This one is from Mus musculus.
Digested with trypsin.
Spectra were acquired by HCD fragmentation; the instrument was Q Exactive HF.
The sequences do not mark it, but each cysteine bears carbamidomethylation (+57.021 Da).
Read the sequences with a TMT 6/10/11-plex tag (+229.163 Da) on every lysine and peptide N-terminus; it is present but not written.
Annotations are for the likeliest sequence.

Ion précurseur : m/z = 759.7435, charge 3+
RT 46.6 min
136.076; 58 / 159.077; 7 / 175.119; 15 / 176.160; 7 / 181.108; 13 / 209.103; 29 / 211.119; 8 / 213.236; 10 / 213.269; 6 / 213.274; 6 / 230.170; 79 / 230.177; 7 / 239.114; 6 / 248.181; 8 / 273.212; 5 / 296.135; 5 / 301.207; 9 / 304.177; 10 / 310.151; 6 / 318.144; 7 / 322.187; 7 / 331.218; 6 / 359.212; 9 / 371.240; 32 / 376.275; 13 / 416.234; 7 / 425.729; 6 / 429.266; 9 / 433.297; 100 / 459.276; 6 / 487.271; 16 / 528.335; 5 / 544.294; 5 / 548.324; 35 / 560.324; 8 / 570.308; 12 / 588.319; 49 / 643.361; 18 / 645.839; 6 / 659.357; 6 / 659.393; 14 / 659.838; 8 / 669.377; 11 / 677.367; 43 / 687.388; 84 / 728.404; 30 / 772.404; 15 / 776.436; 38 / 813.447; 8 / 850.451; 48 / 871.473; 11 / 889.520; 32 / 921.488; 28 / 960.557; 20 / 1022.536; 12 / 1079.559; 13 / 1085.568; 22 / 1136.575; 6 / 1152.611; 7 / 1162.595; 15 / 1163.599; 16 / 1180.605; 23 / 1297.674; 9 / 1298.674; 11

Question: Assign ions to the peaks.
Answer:
mz,ion
433.297,y2
687.388,b5
230.170,intact tag
136.076,immonium Y
588.319,b4
850.451,b6
677.367,y4
776.436,y5
548.324,y3
889.520,y6
209.103,HA internal
921.488,b7
1180.605,b10
960.557,y7
487.271,b3
1163.599,b10-H2O 13C
1162.595,b10-H2O
659.393,a5
376.275,y1
181.108,HA-CO internal
1079.559,b9
1022.536,b8
570.308,b4-H2O
669.377,b5-H2O
359.212,b1
560.324,a4
211.119,TH-CO internal
322.187,HAL internal
416.234,b2
1152.611,a10
159.077,TG internal
459.276,a3
239.114,TH internal
331.218,a1
659.357,y4-H2O
310.151,THA internal
296.135,GTH internal

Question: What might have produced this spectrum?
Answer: EGATVYATGTHALVEDGK (prob. 99%)